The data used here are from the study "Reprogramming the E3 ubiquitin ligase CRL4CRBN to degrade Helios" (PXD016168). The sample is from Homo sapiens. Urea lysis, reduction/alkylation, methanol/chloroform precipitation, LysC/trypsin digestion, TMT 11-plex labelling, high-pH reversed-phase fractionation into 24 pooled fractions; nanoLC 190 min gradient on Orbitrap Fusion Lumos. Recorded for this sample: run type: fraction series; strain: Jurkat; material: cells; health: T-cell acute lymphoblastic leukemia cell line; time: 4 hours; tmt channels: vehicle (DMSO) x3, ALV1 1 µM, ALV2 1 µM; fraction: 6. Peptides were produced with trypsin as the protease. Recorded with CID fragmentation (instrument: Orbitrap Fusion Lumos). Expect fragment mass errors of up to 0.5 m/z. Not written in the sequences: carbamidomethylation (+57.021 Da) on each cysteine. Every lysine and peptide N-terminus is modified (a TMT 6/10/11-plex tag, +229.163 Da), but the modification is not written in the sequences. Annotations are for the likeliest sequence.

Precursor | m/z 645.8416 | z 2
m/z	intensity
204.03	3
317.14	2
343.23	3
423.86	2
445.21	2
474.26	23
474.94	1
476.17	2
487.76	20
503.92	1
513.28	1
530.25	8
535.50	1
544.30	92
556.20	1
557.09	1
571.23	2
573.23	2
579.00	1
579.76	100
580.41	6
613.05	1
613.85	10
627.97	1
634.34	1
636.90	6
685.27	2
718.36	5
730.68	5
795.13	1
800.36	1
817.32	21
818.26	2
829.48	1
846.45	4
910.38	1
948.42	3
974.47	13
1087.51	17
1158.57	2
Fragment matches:
204.03 y2
317.14 y3
343.23 b1
474.26 b2
571.23 b3
636.90 p-H2O^2
718.36 b4
817.32 y7
818.26 y7 iso1
846.45 b5
948.42 y8
974.47 b6
1087.51 b7
1158.57 b8
Sequence: LMPM[Oxidation]QQIAN (99%)
PTMs: oxidation on M4
Error: +0.9 ppm
Explained intensity: 29%
Source protein: Succinyl-CoA:3-ketoacid coenzyme A transferase 1, mitochondrial (OXCT1, P55809)
Protein positions: 512-520
Taxon: Homo sapiens
Precursor neutral mass: 1289.669 Da